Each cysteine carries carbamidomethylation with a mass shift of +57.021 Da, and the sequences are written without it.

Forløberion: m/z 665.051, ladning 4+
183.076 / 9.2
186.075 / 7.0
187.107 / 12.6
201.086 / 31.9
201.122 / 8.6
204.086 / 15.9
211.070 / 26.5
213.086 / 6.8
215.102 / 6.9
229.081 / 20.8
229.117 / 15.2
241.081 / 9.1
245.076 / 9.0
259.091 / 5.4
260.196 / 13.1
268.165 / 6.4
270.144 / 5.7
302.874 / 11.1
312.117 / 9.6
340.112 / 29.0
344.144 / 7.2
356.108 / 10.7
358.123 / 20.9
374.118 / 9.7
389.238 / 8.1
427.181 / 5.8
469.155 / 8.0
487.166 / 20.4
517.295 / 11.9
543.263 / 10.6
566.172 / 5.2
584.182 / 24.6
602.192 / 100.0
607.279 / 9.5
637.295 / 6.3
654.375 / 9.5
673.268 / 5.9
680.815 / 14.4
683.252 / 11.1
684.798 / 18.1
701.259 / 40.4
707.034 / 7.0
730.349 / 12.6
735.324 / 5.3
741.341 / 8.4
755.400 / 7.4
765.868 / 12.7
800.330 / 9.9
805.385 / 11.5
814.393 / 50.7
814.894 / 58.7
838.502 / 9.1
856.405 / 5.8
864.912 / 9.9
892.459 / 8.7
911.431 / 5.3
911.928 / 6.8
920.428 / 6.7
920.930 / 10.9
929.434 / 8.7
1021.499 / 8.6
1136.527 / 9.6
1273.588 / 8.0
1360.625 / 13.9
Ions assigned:
y2 +IK	260.196
y3 +E	389.238
y4 +Q	517.295
y6 +TH	755.400
y7 +H	892.459
y8 +E	1021.499
y9 +D	1136.527
y10 +H	1273.588
y10 2+	637.295
y11 +S	1360.625
y11 2+	680.815
y12 2+ +V	730.349
y13 2+ +A	765.868
y14 2+ +P	814.393
y14 3+	543.263
y15 2+ +T	864.912
y16 2+ +E	929.434
b2 +(+26)-DS	229.081
b3 +E	358.123
b4 +E	487.166
b5 +D	602.192
b6 +V	701.259
b7 +V	800.330
y14-H2O 2+	805.385
y15-NH3 2+	856.405
y16-H2O 2+	920.428
y16-NH3 2+	920.930
b2-H2O	211.070
b3-H2O	340.112
b4-H2O	469.155
b5-H2O	584.182
b6-H2O	683.252
a2	201.086
a6	673.268
internal VS	187.107
internal VE-CO	201.122
internal DV	215.102
internal VE	229.117
internal EE-H2O	241.081
internal ED	245.076
internal EE	259.091
internal PAV	268.165
internal TPA	270.144
internal EDV	344.144
internal EED-H2O	356.108
internal EED	374.118
internal PAVSHD	607.279
y14 2+ iso1	814.894
Rank 1: (+26)-DSEEDVVETPAVSHDEHTHQEIK (prob. 85%)
Share of listed intensity explained: 85%; Bonds covered: 19 of 22; Protein's organism: Mus musculus; Stretches of unproven order: D1-S2, T18-H19, I22-K23

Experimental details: Taxon: Mus musculus. Co-immunoprecipitation proteomics from mouse hearts to examine interaction partners of BCKDH complex component DBT and of MCCA in wild type versus mitolnc-deficient mice. Specific antibody pull-downs are compared with IgG control pull-downs, with three biological replicates per group, each analysed as several runs. The sample: treatment: anti-DBT antibody pull-down. Proteins were digested with trypsin. Acquisition details: instrument Q Exactive, fragmentation HCD.